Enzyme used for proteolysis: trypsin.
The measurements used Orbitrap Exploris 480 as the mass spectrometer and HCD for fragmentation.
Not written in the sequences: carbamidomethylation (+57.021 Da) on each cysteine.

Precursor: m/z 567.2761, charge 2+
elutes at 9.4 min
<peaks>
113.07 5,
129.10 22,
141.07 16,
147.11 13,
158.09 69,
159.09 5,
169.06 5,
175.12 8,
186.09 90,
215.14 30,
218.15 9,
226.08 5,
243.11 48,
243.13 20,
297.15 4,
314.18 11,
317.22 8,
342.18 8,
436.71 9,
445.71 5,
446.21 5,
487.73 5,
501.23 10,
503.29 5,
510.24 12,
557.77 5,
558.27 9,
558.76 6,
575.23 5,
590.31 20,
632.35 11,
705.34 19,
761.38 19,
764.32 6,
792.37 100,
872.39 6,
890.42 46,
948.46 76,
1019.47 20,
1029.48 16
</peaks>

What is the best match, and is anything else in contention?
NAGVSDGSEVAK
Match confidence: very strong, 99%
Other possibilities: none close

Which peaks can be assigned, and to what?
129.10: y1-H2O; 147.11: y1; 158.09: a2; 169.06: b2-NH3; 186.09: b2; 218.15: y2; 226.08: b3-NH3; 243.11: b3; 314.18: a4; 317.22: y3; 342.18: b4; 558.27: precursor-H2O^2; 558.76: precursor-NH3^2; 590.31: y6; 705.34: y7; 792.37: y8; 948.46: y10